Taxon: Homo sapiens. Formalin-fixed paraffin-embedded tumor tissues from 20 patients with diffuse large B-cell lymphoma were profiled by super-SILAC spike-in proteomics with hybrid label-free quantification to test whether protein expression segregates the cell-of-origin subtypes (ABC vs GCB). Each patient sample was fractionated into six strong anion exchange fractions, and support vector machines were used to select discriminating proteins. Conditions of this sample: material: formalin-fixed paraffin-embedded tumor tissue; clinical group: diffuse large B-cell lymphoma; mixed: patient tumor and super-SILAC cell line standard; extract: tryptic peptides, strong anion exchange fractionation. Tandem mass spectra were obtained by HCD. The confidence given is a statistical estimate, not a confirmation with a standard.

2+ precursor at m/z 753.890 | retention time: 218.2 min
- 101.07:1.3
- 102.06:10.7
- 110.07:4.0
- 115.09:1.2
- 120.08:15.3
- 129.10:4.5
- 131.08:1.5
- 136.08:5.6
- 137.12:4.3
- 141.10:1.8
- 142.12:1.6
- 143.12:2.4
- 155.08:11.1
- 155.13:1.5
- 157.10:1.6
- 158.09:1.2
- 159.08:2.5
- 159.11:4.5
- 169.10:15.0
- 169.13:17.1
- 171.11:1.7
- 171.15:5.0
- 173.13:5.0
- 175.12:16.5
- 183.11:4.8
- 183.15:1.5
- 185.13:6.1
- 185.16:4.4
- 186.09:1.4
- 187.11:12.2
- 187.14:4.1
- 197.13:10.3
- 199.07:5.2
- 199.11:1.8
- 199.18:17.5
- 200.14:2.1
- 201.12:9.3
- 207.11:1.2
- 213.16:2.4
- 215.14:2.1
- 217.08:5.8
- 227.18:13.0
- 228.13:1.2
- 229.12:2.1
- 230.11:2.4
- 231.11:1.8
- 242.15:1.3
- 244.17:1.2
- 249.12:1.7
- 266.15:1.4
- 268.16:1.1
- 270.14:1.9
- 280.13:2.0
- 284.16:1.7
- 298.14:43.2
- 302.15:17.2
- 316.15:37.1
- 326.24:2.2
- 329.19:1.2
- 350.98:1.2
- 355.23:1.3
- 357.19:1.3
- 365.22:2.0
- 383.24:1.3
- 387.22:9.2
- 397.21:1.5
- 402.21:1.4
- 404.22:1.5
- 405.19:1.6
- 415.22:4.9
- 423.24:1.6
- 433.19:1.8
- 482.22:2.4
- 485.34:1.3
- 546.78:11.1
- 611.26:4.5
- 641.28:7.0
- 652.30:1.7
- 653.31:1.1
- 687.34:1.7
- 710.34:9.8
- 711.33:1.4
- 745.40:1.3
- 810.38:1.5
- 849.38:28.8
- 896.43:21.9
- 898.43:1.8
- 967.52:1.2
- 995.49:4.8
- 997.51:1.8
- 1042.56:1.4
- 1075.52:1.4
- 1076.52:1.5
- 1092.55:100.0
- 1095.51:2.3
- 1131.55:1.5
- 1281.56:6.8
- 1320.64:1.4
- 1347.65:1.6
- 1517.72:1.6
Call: VSEVPVSVVEC(cam)FR (prob. 90%)
Modifications: carbamidomethylation on C11 | Monoisotopic mass: 1505.7548 Da | Intensity explained: 62% | Cleavages seen: 9 of 12 | Source protein: Pre-rRNA-processing protein TSR1 homolog (TSR1, Q2NL82) | Position in protein: 562-574 | Taxon: Homo sapiens | Observed mass: 1505.765 Da | Residues whose order the peaks leave open: V1-S2, S7-V8, C11-F12
Fragment matches: immonium E at 102.06, immonium F at 120.08, y1-NH3 at 158.09, a2 at 159.11, b2-H2O at 169.10, VP-CO internal at 169.13, y1 at 175.12, b2 at 187.11, VP internal at 197.13, SE-H2O internal at 199.07, EV-CO internal at 201.12, SE internal at 217.08, EV internal at 229.12, PVS internal at 284.16, b3-H2O at 298.14, b3 at 316.15, a4 at 387.22, b4-H2O at 397.21, b4 at 415.22, y3 at 482.22, y9 2+ at 546.78, y4 at 611.26, y5 at 710.34, y7 at 896.43, y8 at 995.49, y9-NH3 at 1075.52, y9-NH3 M+1 at 1076.52, y9 at 1092.55